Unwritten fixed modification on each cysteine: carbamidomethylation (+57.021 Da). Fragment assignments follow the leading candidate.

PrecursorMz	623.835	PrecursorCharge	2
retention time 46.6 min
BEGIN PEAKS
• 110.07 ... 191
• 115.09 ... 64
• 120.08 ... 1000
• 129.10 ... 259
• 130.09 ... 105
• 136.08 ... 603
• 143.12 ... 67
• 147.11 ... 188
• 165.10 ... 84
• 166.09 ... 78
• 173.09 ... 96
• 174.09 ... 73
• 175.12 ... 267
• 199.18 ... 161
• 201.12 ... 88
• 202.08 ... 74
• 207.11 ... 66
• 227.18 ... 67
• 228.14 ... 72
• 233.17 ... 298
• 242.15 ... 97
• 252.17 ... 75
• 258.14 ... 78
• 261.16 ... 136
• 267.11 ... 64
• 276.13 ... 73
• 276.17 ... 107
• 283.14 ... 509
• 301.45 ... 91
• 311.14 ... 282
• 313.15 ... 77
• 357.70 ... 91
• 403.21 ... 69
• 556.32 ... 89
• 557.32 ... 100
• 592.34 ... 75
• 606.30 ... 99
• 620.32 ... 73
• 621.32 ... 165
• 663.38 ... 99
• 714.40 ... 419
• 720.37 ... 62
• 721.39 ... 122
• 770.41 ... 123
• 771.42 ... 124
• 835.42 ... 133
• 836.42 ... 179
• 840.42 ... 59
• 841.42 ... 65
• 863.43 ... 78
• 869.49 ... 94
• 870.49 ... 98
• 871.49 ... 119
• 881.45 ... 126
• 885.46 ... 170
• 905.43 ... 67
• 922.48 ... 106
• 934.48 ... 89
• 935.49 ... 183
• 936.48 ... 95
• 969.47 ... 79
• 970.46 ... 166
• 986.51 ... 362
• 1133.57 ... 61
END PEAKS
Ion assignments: 175.12 y1; 403.21 y3; 714.40 y6; 357.70 y6^2; 885.46 y8; 986.51 y9; 1133.57 y10; 261.16 b2; 969.47 y9-NH3; 233.17 a2; 313.15 int. NPT; 120.08 immonium F
Likeliest peptide: IFTGNPTIMPR (prob. 0.98)
Modified residues: none
Formula: C56H91N15O15S
Cleavages seen: 6 of 10
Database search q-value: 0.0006
Source protein: Peroxisomal N(1)-acetyl-spermine/spermidine oxidase (paox, B8JJQ4)
Protein positions: 408-418
Organism: Danio rerio
Measured neutral mass: 1245.655 Da

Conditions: The origin of the sample is Danio rerio. GI tract homogenized in 1% SDS with sonication; proteins run ~2 cm into 12% SDS-PAGE, in-gel reduction, alkylation and trypsin digestion; peptides extracted with formic acid/acetonitrile; label-free LC-MS/MS on Q Exactive HF. Conditions of this sample: material: gastrointestinal tract. The protease used was trypsin. Instrument and fragmentation method: Q Exactive HF, HCD.